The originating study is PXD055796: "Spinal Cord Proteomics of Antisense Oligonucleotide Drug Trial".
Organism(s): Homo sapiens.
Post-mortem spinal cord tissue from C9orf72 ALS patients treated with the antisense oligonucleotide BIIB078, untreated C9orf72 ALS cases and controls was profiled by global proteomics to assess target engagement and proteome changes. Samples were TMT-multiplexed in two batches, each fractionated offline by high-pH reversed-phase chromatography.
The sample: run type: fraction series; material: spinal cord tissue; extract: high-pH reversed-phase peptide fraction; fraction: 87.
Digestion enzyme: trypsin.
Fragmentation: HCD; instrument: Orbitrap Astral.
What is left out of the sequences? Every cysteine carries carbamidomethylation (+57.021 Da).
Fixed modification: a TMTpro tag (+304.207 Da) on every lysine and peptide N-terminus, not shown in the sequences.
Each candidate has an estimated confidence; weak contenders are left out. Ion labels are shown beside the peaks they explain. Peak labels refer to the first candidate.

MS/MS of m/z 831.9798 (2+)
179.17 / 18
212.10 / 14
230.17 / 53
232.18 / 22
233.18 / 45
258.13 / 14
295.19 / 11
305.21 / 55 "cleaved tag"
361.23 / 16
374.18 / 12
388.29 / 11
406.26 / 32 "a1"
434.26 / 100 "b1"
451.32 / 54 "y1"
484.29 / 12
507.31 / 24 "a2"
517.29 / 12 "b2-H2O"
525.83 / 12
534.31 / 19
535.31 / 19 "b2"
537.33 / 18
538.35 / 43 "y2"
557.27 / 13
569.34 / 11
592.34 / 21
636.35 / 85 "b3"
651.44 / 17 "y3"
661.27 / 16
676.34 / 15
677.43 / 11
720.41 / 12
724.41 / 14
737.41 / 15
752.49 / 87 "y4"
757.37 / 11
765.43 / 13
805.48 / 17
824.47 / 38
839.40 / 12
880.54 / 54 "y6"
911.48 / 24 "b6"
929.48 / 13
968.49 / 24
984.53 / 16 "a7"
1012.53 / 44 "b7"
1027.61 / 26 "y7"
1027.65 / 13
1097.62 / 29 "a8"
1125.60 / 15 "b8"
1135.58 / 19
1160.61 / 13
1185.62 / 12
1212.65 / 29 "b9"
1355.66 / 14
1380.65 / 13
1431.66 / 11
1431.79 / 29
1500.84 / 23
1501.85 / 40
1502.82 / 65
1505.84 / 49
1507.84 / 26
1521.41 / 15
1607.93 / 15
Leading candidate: ETTFGATLSK - confident, 99%
Monoisotopic mass: 1661.9485 Da; Precursor error: -2.1 ppm; Source protein: Oligodendrocyte-myelin glycoprotein (OMG, P23515); Protein's organism: Homo sapiens; Neutral mass: 1661.945 Da